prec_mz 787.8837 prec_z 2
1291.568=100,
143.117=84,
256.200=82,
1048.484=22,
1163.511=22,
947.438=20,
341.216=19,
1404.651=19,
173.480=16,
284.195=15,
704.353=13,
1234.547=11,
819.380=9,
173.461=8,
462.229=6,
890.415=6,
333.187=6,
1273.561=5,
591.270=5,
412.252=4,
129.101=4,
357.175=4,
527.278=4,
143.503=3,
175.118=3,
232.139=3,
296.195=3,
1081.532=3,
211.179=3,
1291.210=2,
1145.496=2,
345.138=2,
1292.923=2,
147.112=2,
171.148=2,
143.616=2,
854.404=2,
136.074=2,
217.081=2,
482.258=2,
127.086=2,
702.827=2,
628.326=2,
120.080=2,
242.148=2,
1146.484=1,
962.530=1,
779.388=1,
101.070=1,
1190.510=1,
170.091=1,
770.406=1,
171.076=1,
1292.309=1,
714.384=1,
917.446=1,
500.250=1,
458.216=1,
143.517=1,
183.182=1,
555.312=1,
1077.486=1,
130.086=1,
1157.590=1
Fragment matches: 175.118 [y1] | 232.139 [y2] | 333.187 [y3] | 462.229 [y4] | 591.270 [y5] | 704.353 [y6] | 819.380 [y7] | 890.415 [y8] | 947.438 [y9] | 1048.484 [y10] | 1163.511 [y11] | 1234.547 [y12] | 1291.568 [y13] | 1404.651 [y14] | 702.827 [y14++] | 284.195 [b2] | 341.216 [b3] | 412.252 [b4] | 527.278 [b5] | 628.326 [b6] | 1145.496 [y11-H2O] | 1146.484 [y11-NH3] | 1273.561 [y13-H2O] | 143.117 [a1] | 256.200 [a2] | 217.081 [internal DT] | 242.148 [internal LGA] | 345.138 [internal GADT] | 357.175 [internal LGAD]
Suggested sequence: [+57.0215]-ILGADTGADLEETGR
Match confidence: fair, 80%
Observed mass: 1573.753 Da

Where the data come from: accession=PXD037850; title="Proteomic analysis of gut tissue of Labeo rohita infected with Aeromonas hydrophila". The sample comes from Labeo rohita. Sample conditions: material: intestine tissue; treatment: vehicle (PBS injection); time: 48 hours post infection. The digesting enzyme was trypsin. Instrument: Orbitrap Fusion (fragmentation by HCD).